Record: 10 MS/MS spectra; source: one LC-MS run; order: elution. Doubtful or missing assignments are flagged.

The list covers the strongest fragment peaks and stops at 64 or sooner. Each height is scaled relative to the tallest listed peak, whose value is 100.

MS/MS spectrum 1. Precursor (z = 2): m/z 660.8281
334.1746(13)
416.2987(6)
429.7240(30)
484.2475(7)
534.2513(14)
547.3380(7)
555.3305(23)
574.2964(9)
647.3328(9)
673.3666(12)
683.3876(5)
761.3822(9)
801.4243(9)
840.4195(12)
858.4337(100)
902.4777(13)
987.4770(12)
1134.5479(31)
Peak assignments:
  334.1746 b3
  429.7240 y8^2
  534.2513 y5
  647.3328 y6
  761.3822 y7
  840.4195 y8-H2O
  858.4337 y8
  987.4770 y9
  1134.5479 y10
Proposed peptides:
  SVFEPNLSENGK | 0.99
Calculated mass: 1319.6357 Da
Measured neutral mass: 1319.642 Da

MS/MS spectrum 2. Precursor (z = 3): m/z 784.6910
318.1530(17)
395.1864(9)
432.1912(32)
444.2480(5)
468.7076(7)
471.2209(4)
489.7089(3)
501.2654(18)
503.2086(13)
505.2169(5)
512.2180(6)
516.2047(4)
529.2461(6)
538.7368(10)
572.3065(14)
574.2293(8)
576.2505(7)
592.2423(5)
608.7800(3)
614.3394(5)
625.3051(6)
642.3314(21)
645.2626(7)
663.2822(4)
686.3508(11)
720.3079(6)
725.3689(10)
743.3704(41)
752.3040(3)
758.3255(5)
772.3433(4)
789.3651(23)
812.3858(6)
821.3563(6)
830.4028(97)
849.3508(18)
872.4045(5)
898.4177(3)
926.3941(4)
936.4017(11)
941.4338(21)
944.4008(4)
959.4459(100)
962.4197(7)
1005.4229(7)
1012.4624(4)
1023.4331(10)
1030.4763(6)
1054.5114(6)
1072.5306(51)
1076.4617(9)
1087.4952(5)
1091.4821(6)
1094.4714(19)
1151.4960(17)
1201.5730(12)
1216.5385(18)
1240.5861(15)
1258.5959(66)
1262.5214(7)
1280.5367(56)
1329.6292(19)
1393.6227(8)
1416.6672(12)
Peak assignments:
  318.1530 b3
  432.1912 b4
  444.2480 y4
  471.2209 y10-H2O^2
  501.2654 y5
  505.2169 internal-PIMM(+31.99)
  512.2180 b5-NH3
  529.2461 b5
  572.3065 y6
  614.3394 a6
  625.3051 b6-NH3
  642.3314 b6
  663.2822 internal-PIMM(+31.99)SA
  686.3508 y7
  743.3704 y8
  812.3858 y9-H2O
  830.4028 y9
  872.4045 b8-CH4SO
  936.4017 b8
  941.4338 y10-H2O
  959.4459 y10
  1005.4229 b9-H2O
  1023.4331 b9
  1030.4763 b10-CH4SO
  1054.5114 y11-H2O
  1072.5306 y11
  1076.4617 b10-H2O
  1087.4952 b11-CH4SO
  1094.4714 b10
  1151.4960 b11
  1201.5730 y12
  1216.5385 b12-CH4SO
  1240.5861 y13-H2O
  1258.5959 y13
  1262.5214 b12-H2O
  1280.5367 b12
  1329.6292 y14
  1393.6227 b13
  1416.6672 y15
Proposed peptides:
  M(+15.99)GINPIMM(+31.99)SAGELESGNAGEPAK | 0.60
  M(+15.99)GINPIM(+31.99)MSAGELESGNAGEPAK | 0.25
The peaks do not settle the modification site.
Measured neutral mass: 2351.051 Da

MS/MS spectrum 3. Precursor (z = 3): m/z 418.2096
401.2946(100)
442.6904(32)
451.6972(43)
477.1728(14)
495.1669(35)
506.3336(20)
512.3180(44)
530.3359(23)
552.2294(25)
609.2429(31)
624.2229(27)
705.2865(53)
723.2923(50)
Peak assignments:
  401.2946 y3
  512.3180 y4-H2O
  530.3359 y4
  552.2294 b5
  609.2429 b6
  705.2865 b7-H2O
  723.2923 b7
Proposed peptides:
  DLAVEGNEIIR + an aluminium ion in place of three protons (+23.958 Da) (site open) | 0.40
Measured neutral mass: 1251.607 Da

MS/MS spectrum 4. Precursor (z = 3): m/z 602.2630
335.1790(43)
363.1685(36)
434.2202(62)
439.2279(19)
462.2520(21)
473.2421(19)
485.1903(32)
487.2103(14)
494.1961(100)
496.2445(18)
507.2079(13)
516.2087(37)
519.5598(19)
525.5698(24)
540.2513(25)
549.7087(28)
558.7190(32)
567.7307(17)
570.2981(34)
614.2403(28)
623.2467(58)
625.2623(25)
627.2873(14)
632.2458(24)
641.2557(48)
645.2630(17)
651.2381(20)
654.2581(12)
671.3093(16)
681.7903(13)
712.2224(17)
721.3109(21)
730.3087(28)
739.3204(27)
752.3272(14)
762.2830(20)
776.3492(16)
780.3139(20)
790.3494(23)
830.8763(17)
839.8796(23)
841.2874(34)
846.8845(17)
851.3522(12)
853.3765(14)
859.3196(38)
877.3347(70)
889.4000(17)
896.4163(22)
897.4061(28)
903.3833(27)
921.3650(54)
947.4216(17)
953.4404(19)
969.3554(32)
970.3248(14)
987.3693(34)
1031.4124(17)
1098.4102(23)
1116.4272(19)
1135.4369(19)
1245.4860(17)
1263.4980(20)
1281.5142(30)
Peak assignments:
  363.1685 b4-H2O
  654.2581 y10-H2O^2
  671.3093 y5
  752.3272 y12-H2O^2
  780.3139 b7
  897.4061 y7
Proposed peptides:
  EGPPVFEQPEMTYEK with an aluminium ion in place of three protons (+23.958 Da) (unlocalised) | 0.40
Measured neutral mass: 1803.767 Da

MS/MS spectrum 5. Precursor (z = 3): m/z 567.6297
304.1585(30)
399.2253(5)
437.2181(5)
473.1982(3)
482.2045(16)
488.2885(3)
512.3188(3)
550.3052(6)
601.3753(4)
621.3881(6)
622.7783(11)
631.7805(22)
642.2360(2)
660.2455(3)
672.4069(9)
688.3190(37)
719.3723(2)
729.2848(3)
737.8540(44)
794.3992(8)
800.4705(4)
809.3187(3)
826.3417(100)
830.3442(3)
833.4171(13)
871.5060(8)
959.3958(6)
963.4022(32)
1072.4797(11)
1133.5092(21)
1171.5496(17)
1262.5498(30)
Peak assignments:
  304.1585 y2
  399.2253 internal-VIEG
  437.2181 internal-EGLH
  473.1982 y7-H2O^2
  482.2045 y7^2
  622.7783 y10-H2O^2
  631.7805 y10^2
  688.3190 y11^2
  729.2848 y5
  737.8540 y12^2
  794.3992 y13^2
  809.3187 y6-NH3
  826.3417 y6
  963.4022 y7
  1133.5092 y9
  1262.5498 y10
Proposed peptides:
  ILVIEGLHPM(+31.99)FDER | 0.85
Calculated mass: 1699.8603 Da
From protein: Phosphoribulokinase, chloroplastic (At1g32060, P25697)
Location: 166-179
Taxon: Arabidopsis thaliana
Measured neutral mass: 1699.867 Da

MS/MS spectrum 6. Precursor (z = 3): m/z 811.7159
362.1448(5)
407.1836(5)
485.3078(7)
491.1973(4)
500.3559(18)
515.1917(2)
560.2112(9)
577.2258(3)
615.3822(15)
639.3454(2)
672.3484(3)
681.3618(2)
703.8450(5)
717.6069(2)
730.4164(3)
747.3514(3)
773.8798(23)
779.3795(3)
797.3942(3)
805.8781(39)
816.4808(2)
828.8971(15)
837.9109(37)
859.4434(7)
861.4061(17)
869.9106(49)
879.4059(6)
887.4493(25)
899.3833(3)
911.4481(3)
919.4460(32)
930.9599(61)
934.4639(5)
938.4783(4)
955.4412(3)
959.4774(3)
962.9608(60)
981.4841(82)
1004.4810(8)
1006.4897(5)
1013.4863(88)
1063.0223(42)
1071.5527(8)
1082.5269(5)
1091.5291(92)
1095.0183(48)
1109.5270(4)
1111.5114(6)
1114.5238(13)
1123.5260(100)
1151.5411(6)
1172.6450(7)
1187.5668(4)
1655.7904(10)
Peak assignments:
  500.3559 y4
  615.3822 y5
  703.8450 y11^2
  730.4164 y6
  773.8798 y13-CH4SO^2
  805.8781 y13^2
  837.9109 y14-CH4SO^2
  859.4434 y7
  861.4061 b8-H2O
  869.9106 y14^2
  879.4059 b8
  887.4493 y15-CH4SO^2
  919.4460 y15^2
  930.9599 y16-CH4SO^2
  962.9608 y16^2
  981.4841 y17-CH4SO^2
  1004.4810 y17-H2O^2
  1006.4897 y8
  1013.4863 y17^2
  1063.0223 y18-CH4SO^2
  1091.5291 y19-CH4SO^2
  1095.0183 y18^2
  1114.5238 y19-H2O^2
  1123.5260 y19^2
Proposed peptides:
  WGYTSVQGFRDEM(+15.99)EDDIVIR as its M+1 isotope | 0.99
Calculated mass: 2431.1114 Da
Measured neutral mass: 2432.126 Da (M+1 peak)

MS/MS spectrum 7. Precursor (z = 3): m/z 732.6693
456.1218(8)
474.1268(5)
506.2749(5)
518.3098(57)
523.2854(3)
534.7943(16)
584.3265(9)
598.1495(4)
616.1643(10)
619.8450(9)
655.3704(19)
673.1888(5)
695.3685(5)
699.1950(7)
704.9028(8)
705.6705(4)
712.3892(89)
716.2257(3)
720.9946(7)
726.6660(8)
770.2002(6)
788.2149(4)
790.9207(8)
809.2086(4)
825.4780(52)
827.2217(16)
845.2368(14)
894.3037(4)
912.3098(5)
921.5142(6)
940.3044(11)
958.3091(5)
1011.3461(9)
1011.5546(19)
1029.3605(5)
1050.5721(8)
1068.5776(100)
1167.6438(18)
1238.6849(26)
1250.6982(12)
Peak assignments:
  506.2749 y8^2
  518.3098 y4
  534.7943 y9^2
  584.3265 y10^2
  598.1495 b6-H2O
  616.1643 b6
  619.8450 y11^2
  655.3704 y5
  673.1888 b7
  695.3685 y6-NH3
  704.9028 y13^2
  712.3892 y6
  726.6660 precursor-H2O^3
  770.2002 b8-H2O
  788.2149 b8
  790.9207 y15^2
  825.4780 y7
  827.2217 b9-H2O
  845.2368 b9
  940.3044 b10-H2O
  958.3091 b10
  1011.3461 b11-H2O
  1011.5546 y8
  1029.3605 b11
  1068.5776 y9
  1167.6438 y10
  1238.6849 y11
Proposed peptides:
  AGSM(+15.99)DNGDGIAVGWLGHPVFR, carrying an aluminium ion in place of three protons (+23.958 Da) at an undetermined site | 0.90
From protein: Photosystem II CP47 reaction center protein (psbB, P56777)
Location: 327-347
Taxon: Arabidopsis thaliana
Measured neutral mass: 2194.986 Da

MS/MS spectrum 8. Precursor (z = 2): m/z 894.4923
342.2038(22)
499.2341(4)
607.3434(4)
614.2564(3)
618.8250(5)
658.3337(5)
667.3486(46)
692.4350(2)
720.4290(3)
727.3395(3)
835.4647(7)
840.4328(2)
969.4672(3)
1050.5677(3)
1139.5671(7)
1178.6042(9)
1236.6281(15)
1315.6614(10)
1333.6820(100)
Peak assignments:
  342.2038 b3
  499.2341 y4
  614.2564 y5
  618.8250 y11^2
  658.3337 y12-H2O^2
  667.3486 y12^2
  692.4350 a7
  720.4290 b7
  727.3395 y6
  840.4328 y7
  969.4672 y8
  1139.5671 y10
  1236.6281 y11
  1315.6614 y12-H2O
  1333.6820 y12
Proposed peptides:
  DIILPPAVEIIDNTQH | 0.90
Calculated mass: 1786.9465 Da
From protein: DNA-directed RNA polymerase subunit alpha (rpoA, P56762)
Location: 120-135
Taxon: Arabidopsis thaliana
Measured neutral mass: 1786.970 Da

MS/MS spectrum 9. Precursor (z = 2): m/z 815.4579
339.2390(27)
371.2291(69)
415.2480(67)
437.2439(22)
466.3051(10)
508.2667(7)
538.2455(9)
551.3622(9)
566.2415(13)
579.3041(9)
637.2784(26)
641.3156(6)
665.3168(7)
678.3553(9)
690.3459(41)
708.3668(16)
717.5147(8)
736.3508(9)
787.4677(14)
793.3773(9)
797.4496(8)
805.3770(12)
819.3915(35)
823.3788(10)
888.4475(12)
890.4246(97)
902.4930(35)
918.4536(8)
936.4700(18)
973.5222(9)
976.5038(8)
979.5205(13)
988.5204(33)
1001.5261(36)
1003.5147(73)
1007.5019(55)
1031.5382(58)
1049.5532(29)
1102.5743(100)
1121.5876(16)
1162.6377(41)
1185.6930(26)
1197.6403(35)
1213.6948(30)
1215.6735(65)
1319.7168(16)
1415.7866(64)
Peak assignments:
  415.2480 y4
  466.3051 b5
  902.4930 b9
  1031.5382 b10
  1102.5743 b11
  1197.6403 b12-H2O
  1215.6735 b12
Proposed peptides:
  VLPGVIALDEAIPVTV, carrying an aluminium ion in place of three protons (+23.958 Da) at an undetermined site | 0.40
Measured neutral mass: 1628.901 Da

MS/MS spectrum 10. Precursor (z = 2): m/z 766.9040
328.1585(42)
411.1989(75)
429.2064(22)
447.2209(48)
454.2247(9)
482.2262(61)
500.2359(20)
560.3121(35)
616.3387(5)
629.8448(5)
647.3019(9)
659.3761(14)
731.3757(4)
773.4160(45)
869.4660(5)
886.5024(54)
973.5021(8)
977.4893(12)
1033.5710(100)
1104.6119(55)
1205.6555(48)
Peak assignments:
  447.2209 y4
  482.2262 b5-H2O
  500.2359 b5
  560.3121 y5
  629.8448 y12-H2O^2
  647.3019 b6
  659.3761 y6
  773.4160 y7
  869.4660 y8-NH3
  886.5024 y8
  973.5021 b9
  1033.5710 y9
  1104.6119 y10
  1205.6555 y11
Proposed peptides:
  (+27.99)-DLATAFLNVLGNEK | 0.85
Calculated mass: 1531.7882 Da
Measured neutral mass: 1531.793 Da

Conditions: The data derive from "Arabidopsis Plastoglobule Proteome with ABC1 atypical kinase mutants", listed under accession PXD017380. The analysed material came from Arabidopsis thaliana. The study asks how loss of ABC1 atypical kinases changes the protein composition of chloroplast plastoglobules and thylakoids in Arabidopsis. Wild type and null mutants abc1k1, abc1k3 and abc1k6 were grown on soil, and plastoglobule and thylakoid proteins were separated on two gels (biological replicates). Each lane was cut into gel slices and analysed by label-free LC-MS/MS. The proteins had been digested by trypsin. The measurements were made on Q Exactive.